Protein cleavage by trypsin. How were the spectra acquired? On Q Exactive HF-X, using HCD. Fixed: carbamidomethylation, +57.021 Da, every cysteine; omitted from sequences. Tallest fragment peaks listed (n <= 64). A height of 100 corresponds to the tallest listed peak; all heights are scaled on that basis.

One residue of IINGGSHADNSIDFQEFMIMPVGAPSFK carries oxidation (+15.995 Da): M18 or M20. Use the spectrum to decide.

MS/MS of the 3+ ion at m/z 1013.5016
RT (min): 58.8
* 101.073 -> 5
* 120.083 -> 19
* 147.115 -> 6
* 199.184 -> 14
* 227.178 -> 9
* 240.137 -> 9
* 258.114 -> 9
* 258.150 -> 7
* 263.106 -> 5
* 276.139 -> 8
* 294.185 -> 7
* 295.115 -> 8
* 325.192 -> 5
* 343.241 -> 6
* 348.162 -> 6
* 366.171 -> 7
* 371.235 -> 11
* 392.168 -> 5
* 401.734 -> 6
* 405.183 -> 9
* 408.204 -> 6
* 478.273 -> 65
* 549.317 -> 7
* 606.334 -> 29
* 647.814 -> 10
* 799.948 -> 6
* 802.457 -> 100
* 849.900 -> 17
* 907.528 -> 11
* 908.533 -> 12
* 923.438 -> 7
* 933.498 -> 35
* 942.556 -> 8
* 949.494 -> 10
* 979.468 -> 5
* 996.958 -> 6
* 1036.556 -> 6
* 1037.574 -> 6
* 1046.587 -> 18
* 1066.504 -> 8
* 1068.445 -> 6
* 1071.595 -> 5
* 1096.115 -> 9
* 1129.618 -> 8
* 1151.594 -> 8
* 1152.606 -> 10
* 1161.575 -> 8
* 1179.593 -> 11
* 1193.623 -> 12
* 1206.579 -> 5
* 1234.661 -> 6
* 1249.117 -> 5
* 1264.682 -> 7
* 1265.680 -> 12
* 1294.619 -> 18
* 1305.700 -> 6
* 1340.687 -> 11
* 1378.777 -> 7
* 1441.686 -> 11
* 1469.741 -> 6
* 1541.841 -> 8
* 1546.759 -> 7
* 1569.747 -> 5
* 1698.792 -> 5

M18 accounts for y9+ at 933.498, b18++ at 996.958 and y10+ at 1046.587, which M20 cannot do. The location is M18: IINGGSHADNSIDFQEFM(ox)IMPVGAPSFK.

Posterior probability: 99%
Peak annotations: 101.073 (imm. Q), 120.083 (imm. F), 147.115 (y1+), 199.184 (a2+), 227.178 (b2+), 258.114 (internal-QE), 263.106 (internal-DF), 276.139 (internal-FQ), 294.185 (y2+), 295.115 (internal-FM(ox)), 325.192 (internal-PVGA), 401.734 (y8++), 405.183 (internal-FQE), 408.204 (internal-FM(ox)I), 478.273 (y4+), 549.317 (y5+), 606.334 (y6+), 647.814 (b13++), 802.457 (y8+), 849.900 (b16++), 923.438 (b17++), 933.498 (y9+), 979.468 (b10+), 996.958 (b18++), 1046.587 (y10+), 1066.504 (b11+), 1129.618 (y11-CH4SO+), 1151.594 (a12+), 1152.606 (a12+ iso1), 1161.575 (b12-H2O+), 1179.593 (b12+), 1193.623 (y11+), 1294.619 (b13+), 1340.687 (y12+), 1441.686 (b14+), 1469.741 (y13+), 1569.747 (b15+), 1698.792 (b16+)